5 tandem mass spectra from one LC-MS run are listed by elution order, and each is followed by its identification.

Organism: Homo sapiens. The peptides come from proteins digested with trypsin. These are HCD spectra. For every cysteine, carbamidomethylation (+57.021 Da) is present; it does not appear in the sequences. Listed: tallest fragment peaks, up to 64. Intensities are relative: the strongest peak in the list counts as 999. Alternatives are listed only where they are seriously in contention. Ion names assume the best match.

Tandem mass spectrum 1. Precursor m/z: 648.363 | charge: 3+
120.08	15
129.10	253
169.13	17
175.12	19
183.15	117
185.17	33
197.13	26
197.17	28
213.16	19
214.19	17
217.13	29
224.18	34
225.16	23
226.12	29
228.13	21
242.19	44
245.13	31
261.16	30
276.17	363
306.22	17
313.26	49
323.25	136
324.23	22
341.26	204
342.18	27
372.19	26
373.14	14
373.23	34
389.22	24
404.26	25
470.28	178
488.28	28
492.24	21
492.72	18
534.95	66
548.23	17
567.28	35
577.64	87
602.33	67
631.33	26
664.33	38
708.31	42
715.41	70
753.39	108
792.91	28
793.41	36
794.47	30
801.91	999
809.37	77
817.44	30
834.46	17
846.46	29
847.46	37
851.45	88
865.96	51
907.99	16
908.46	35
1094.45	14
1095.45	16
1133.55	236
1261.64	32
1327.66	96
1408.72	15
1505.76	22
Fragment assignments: 120.08 (imm. F) | 169.13 (VP-CO internal) | 175.12 (y1) | 185.17 (LV-CO internal) | 197.13 (VP internal) | 213.16 (LV internal) | 214.19 (a2) | 217.13 (PF-CO internal) | 224.18 (b2-H2O) | 225.16 (b2-NH3) | 226.12 (PQ internal) | 228.13 (QV internal) | 242.19 (b2) | 245.13 (PF internal) | 276.17 (y2) | 313.26 (a3) | 323.25 (b3-H2O) | 324.23 (b3-NH3) | 341.26 (b3) | 342.18 (PPF internal) | 373.23 (PFK internal) | 470.28 (PPFK internal) | 534.95 (y14+++) | 567.28 (y10++) | 631.33 (y11++) | 708.31 (y6) | 753.39 (y13++) | 792.91 (y14-H2O++) | 793.41 (y14-H2O++ M+1) | 801.91 (y14++) | 809.37 (y7) | 834.46 (b15++) | 851.45 (y15++) | 907.99 (y16++) | 1133.55 (y10) | 1261.64 (y11) | 1408.72 (y12) | 1505.76 (y13)
Candidate: KLVPPFKPQVTSETDTR
Certainty: firm
Other possibilities: -
Cleavages seen: 11 of 16 | Precursor neutral mass: 1942.067 Da | Stretches of unproven order: P8-V10, S12-D15

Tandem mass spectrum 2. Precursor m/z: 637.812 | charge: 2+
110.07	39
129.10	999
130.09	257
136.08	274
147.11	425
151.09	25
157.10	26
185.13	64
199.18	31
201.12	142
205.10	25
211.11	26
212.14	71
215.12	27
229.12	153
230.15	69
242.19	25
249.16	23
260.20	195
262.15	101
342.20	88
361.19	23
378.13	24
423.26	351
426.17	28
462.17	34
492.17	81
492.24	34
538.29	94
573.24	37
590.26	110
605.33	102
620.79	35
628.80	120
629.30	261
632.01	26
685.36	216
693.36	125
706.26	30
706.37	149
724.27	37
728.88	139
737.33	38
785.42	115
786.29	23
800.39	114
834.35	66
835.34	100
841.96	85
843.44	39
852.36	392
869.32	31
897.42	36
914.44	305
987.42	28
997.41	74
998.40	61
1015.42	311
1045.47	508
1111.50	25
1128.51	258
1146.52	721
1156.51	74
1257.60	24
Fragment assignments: 129.10 (y1-H2O) | 130.09 (y1-NH3) | 136.08 (imm. Y) | 147.11 (y1) | 212.14 (b2-H2O) | 230.15 (b2) | 242.19 (y2-H2O) | 260.20 (y2) | 361.19 (b3) | 378.13 (DFD internal) | 423.26 (y3) | 426.17 (FDY internal) | 462.17 (TMND internal) | 492.17 (NDFD internal) | 538.29 (y4) | 590.26 (b5) | 628.80 (p-H2O++) | 629.30 (p-NH3++) | 685.36 (y5) | 737.33 (b6) | 800.39 (y6) | 834.35 (b7-H2O) | 835.34 (b7-NH3) | 852.36 (b7) | 914.44 (y7) | 987.42 (a8) | 997.41 (b8-H2O) | 998.40 (b8-NH3) | 1015.42 (b8) | 1045.47 (y8) | 1128.51 (b9) | 1146.52 (y9)
Candidate: KTMNDFDYLK
Certainty: firm
Other possibilities: -
Cleavages seen: 9 of 9 | Precursor neutral mass: 1273.609 Da | Stretches of unproven order: none

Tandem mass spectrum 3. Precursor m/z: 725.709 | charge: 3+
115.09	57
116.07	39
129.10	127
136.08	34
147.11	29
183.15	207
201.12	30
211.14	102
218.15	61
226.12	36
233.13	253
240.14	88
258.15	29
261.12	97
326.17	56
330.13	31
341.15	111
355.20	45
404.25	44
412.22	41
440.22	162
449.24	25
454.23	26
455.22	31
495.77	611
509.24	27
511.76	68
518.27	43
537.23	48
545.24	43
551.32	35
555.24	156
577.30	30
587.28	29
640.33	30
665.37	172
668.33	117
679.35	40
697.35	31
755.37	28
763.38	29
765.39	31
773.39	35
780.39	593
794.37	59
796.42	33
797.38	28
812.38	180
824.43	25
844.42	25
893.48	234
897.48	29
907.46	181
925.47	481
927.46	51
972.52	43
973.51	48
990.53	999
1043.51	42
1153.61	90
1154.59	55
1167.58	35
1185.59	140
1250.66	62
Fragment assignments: 129.10 (y1-H2O) | 136.08 (imm. Y) | 147.11 (y1) | 183.15 (LP-CO internal) | 201.12 (y2-NH3) | 211.14 (LP internal) | 218.15 (y2) | 226.12 (PQ internal) | 233.13 (b4-H2O++) | 240.14 (b2-H2O) | 258.15 (b2) | 261.12 (PY internal) | 326.17 (DLP internal) | 330.13 (DVD internal) | 341.15 (PQD internal) | 355.20 (b3) | 404.25 (y4) | 440.22 (PQDV internal) | 454.23 (b8-H2O++) | 495.77 (y9++) | 511.76 (b9++) | 551.32 (y5) | 555.24 (PQDVD internal) | 577.30 (y10++) | 587.28 (PLN(deam)NF internal) | 665.37 (y6) | 668.33 (PQDVDL internal) | 679.35 (b6-H2O) | 697.35 (b6) | 780.39 (y7) | 794.37 (b7-H2O) | 812.38 (b7) | 893.48 (y8) | 897.48 (a8) | 907.46 (b8-H2O) | 925.47 (b8) | 972.52 (y9-H2O) | 973.51 (y9-NH3) | 990.53 (y9) | 1167.58 (b10-H2O) | 1185.59 (b10) | 1250.66 (y11)
Candidate: EKPQDVDLPYPLN(deam)NFSVAK
Certainty: good
Other possibilities: -
Cleavages seen: 14 of 18 | Precursor neutral mass: 2174.105 Da | Stretches of unproven order: E1-K2, Q4-V6, S16-V17

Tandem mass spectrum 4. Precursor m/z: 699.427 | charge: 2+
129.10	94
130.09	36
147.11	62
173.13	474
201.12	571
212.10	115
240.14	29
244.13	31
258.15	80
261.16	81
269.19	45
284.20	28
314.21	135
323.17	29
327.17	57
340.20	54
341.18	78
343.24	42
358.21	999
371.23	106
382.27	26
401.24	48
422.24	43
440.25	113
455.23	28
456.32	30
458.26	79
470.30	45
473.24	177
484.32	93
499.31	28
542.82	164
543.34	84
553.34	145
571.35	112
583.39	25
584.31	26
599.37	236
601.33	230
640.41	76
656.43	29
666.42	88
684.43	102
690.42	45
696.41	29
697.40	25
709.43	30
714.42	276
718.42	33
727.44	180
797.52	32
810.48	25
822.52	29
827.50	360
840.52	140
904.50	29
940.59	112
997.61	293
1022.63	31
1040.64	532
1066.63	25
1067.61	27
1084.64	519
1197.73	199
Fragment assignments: 129.10 (y1-H2O) | 130.09 (y1-NH3) | 147.11 (y1) | 173.13 (a2) | 201.12 (b2) | 212.10 (PN internal) | 240.14 (LSG-H2O internal) | 244.13 (y2-NH3) | 258.15 (LSG internal) | 261.16 (y2) | 284.20 (GLL internal) | 314.21 (b3) | 340.20 (y3-H2O) | 341.18 (y3-NH3) | 358.21 (y3) | 371.23 (LLSG internal) | 401.24 (b4) | 440.25 (b5-H2O) | 455.23 (y4-H2O) | 458.26 (b5) | 470.30 (LIKD internal) | 473.24 (y4) | 499.31 (y9++) | 542.82 (y10++) | 553.34 (b6-H2O) | 571.35 (b6) | 584.31 (y5-NH3) | 599.37 (y11++) | 601.33 (y5) | 666.42 (b7-H2O) | 684.43 (b7) | 690.42 (p-H2O++) | 696.41 (y6-H2O) | 697.40 (y6-NH3) | 714.42 (y6) | 797.52 (b8) | 810.48 (y7-NH3) | 827.50 (y7) | 940.59 (y8) | 997.61 (y9) | 1022.63 (b10-H2O) | 1040.64 (b10) | 1066.63 (y10-H2O) | 1067.61 (y10-NH3) | 1084.64 (y10) | 1197.73 (y11)
Candidate: SLLSGLLIKDPNK
Certainty: firm
Other possibilities: -
Cleavages seen: 11 of 12 | Precursor neutral mass: 1396.839 Da | Stretches of unproven order: S1-L2

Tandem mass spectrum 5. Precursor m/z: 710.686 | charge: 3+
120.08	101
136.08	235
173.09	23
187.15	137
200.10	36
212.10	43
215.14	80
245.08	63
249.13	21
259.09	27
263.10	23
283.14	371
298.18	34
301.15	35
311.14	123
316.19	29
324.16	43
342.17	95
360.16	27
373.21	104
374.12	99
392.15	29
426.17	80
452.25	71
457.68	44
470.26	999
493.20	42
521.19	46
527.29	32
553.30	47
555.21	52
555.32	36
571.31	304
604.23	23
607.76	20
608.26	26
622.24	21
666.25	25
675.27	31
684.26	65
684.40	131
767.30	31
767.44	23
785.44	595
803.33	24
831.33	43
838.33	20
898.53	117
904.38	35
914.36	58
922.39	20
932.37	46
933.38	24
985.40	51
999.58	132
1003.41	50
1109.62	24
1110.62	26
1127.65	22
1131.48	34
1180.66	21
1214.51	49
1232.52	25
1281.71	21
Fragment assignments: 120.08 (imm. F) | 136.08 (imm. Y) | 173.09 (TA internal) | 187.15 (TI-CO internal) | 200.10 (AQ internal) | 215.14 (TI internal) | 245.08 (DE internal) | 249.13 (FT internal) | 259.09 (EE internal) | 263.10 (FD internal) | 283.14 (a2) | 298.18 (TIT-H2O internal) | 301.15 (TAQ internal) | 311.14 (b2) | 316.19 (TIT internal) | 324.16 (PPE internal) | 373.21 (y3) | 374.12 (DEE internal) | 392.15 (FDE internal) | 426.17 (b3) | 452.25 (y4-H2O) | 470.26 (y4) | 521.19 (FDEE internal) | 553.30 (y5-H2O) | 555.21 (b4) | 555.32 (y10-H2O++) | 571.31 (y5) | 666.25 (b5-H2O) | 684.26 (b5) | 684.40 (y6) | 767.44 (y7-H2O) | 785.44 (y7) | 803.33 (a6) | 831.33 (b6) | 898.53 (y8) | 904.38 (a7) | 914.36 (b7-H2O) | 932.37 (b7) | 985.40 (b8-H2O) | 999.58 (y9) | 1003.41 (b8) | 1109.62 (y10-H2O) | 1110.62 (y10-H2O M+1) | 1127.65 (y10) | 1131.48 (b9) | 1180.66 (y11-H2O) | 1214.51 (b10-H2O) | 1232.52 (b10) | 1281.71 (y12-H2O)
Candidate: YFDEEFTAQTITITPPEK
Certainty: firm
Other possibilities: -
Cleavages seen: 14 of 17 | Precursor neutral mass: 2129.036 Da | Stretches of unproven order: Y1-F2, P16-K18